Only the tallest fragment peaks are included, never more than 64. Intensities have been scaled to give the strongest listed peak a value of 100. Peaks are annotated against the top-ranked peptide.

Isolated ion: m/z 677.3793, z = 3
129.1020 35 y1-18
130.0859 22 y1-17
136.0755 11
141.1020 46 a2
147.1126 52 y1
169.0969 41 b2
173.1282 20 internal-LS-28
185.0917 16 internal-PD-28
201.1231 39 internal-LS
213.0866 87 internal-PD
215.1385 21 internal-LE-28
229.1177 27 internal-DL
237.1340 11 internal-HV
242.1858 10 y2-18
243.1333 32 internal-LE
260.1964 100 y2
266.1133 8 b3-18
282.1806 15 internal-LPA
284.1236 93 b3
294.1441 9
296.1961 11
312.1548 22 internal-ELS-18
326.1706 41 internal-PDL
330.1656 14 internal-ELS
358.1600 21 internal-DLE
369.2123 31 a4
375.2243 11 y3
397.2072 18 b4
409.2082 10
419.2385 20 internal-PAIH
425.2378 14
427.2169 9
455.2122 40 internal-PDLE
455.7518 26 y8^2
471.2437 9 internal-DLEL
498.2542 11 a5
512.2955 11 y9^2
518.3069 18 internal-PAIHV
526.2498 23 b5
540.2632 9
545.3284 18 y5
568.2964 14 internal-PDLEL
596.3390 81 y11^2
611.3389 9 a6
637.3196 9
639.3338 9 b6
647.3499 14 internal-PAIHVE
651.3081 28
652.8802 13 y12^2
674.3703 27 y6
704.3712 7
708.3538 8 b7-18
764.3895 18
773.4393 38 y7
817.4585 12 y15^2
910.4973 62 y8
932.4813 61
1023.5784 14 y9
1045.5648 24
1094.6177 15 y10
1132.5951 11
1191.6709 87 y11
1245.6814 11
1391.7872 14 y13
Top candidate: APDLELSLPAIHVEGLDIK (prob. 99%)
Modified residues: none
Formula: C92H152N22O29
Precursor error: +3.2 ppm
Share of listed intensity explained: 85%
Protein match: Neuroblast differentiation-associated protein AHNAK (AHNAK, Q09666)
Organism: Homo sapiens
Observed mass: 2029.116 Da
Order not shown by the fragments: A1-P2, G15-L16

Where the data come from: The sample analysed here came from Homo sapiens. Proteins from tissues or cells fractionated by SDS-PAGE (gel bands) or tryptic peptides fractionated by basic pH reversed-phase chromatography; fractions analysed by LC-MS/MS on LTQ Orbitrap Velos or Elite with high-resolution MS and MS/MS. Experimental condition: clinical group: histologically normal; time: fetal; material: testis; extract: basic reversed-phase peptide fractionation; method: basic reversed-phase fractionation, LTQ Orbitrap Elite; fraction: 25. Note that fragmentation was by HCD.